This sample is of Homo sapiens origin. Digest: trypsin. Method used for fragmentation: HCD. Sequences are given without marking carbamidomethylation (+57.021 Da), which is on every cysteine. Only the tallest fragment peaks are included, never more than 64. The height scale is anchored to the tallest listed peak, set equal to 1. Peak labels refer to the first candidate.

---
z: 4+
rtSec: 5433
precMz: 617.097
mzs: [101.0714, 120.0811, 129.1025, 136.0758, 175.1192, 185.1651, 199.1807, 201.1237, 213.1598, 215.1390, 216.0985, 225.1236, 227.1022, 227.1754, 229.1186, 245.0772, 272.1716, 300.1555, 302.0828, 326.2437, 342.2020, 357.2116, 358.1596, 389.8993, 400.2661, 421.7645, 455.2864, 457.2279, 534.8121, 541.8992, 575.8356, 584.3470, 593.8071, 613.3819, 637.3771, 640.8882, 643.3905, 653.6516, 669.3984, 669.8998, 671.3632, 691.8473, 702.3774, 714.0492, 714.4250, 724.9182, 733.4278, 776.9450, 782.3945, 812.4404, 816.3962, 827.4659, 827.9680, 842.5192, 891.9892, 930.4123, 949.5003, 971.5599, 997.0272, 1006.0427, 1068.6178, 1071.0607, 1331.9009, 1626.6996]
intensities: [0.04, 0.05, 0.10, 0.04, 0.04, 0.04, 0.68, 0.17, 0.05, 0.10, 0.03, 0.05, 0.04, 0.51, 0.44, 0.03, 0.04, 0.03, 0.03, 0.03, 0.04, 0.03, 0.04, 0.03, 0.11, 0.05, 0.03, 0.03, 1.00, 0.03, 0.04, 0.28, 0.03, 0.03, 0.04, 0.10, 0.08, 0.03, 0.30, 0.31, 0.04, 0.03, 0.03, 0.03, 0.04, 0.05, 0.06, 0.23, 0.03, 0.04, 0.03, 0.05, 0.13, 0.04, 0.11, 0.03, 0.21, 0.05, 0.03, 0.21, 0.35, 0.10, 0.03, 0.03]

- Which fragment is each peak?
  101.0714 -> immonium Q | 175.1192 -> y1 | 185.1651 -> internal-LV-CO | 199.1807 -> a2 | 201.1237 -> internal-VE-CO | 213.1598 -> internal-LV | 216.0985 -> internal-SQ | 227.1022 -> internal-PE | 227.1754 -> b2 | 229.1186 -> internal-VE | 245.0772 -> internal-DE | 272.1716 -> y2 | 326.2437 -> b3 | 342.2020 -> internal-LVE | 358.1596 -> internal-ELD | 389.8993 -> y10(3+) | 400.2661 -> y3 | 421.7645 -> y7(2+) | 455.2864 -> b4 | 457.2279 -> internal-VELD | 534.8121 -> y9(2+) | 575.8356 -> y10-NH3(2+) | 584.3470 -> y10(2+) | 613.3819 -> y5 | 640.8882 -> y11(2+) | 669.3984 -> y12(2+) | 669.8998 -> y12(2+) M+1 | 714.0492 -> y19(3+) | 714.4250 -> y6 | 724.9182 -> y13-NH3(2+) | 733.4278 -> y13(2+) | 776.9450 -> y14(2+) | 812.4404 -> b7 | 827.4659 -> y15(2+) | 842.5192 -> y7 | 891.9892 -> y16(2+) | 949.5003 -> y17(2+) | 971.5599 -> y8 | 1006.0427 -> y18(2+) | 1068.6178 -> y9

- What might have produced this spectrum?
  ILVELDETSQGLVPEKTNVKPR
Estimated probability: 0.99